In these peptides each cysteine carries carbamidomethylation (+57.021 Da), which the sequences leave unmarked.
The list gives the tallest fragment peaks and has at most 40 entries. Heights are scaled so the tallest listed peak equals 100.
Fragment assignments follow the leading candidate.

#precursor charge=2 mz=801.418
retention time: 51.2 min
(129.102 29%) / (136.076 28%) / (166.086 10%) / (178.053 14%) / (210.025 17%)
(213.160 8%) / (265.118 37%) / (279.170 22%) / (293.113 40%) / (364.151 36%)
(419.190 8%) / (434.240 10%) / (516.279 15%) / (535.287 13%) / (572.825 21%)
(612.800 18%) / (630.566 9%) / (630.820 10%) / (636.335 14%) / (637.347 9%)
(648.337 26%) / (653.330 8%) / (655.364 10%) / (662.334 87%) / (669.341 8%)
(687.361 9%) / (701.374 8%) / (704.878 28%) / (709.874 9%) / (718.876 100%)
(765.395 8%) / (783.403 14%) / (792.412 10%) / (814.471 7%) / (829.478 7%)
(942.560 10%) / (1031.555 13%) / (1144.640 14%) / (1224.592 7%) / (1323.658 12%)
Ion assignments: 166.086 is y(1) +F; 279.170 is y(2) +L; 655.364 is y(11) 2+; 293.113 is b(2) +YE; 364.151 is b(3) +A; 1224.592 is b(10); 612.800 is b(10) 2+; 1323.658 is b(11) +V; 662.334 is b(11) 2+; 718.876 is b(12) 2+ +L; 653.330 is b(11)-H2O 2+; 709.874 is b(12)-H2O 2+; 265.118 is a(2); 792.412 is precursor-H2O 2+; 213.160 is int VL; 136.076 is imm Y
Match: YEAMKKKDTEVLF - fairly high, 90%
Mods: none
Theoretical neutral mass: 1600.8171 Da
Intensity explained: 58%
Cleavages seen: 5 of 12
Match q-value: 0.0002
Source protein: Heat shock protein 75 kDa, mitochondrial (TRAP1, Q12931)
Organism: Homo sapiens
Order not shown by the fragments: Y1-E2, M4-E10

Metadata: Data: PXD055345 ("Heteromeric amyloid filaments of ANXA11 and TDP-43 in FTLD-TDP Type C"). Organism: Homo sapiens. Recorded for this sample: material: prefrontal cortex, sarkosyl-insoluble filament extract; clinical group: FTLD-TDP type C; extract: sarkosyl-insoluble, chymotrypsin digest; fraction: 3. Digestion was done with chymotrypsin. Fragmentation was carried out by HCD, with Q Exactive Plus as the instrument.